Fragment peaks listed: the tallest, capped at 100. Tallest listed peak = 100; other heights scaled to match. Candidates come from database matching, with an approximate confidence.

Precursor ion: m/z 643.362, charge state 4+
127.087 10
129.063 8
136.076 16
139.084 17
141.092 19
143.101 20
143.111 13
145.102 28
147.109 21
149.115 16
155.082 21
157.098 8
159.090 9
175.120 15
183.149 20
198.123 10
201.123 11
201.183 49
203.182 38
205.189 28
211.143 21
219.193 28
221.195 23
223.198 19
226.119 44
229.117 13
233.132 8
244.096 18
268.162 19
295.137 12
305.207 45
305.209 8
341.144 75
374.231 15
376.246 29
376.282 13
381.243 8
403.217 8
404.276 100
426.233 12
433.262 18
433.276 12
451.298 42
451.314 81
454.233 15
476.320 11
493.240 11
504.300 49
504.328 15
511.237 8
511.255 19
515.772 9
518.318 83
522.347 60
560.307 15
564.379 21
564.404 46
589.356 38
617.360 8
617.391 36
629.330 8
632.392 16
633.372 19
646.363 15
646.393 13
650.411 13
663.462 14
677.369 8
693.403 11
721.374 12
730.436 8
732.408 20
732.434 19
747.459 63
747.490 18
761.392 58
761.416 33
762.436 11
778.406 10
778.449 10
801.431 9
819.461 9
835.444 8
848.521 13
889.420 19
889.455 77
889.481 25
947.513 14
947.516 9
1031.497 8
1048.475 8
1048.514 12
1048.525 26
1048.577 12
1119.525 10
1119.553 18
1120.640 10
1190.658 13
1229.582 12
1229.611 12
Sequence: [+304.2054]-VNAGDQPGADLGPLITPQAK[+304.2054], probability 99%
Elemental formula: C99[13C]14H188N30[15N]2O35; Monoisotopic mass: 2569.4325 Da; Matched intensity: 32%; Cleavages seen: 12 of 19; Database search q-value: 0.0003; Species: Felis catus; Order not shown by the fragments: P7-D10, L11-I15
Explained peaks:
268.162 → internal-LGP
305.209 → cleaved tag
341.144 → internal-DQP
374.231 → y4++
376.282 → a1
381.243 → internal-LGPL
404.276 → b1
451.314 → y1
518.318 → b2
522.347 → y2
589.356 → b3
633.372 → y3-NH3
646.393 → b4
650.411 → y3
730.436 → y4-NH3
747.459 → y4
761.416 → b5
848.521 → y5
889.481 → b6
1229.611 → b10

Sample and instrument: Organism: Felis catus. For digestion, trypsin was used. These spectra were measured on TripleTOF 5600.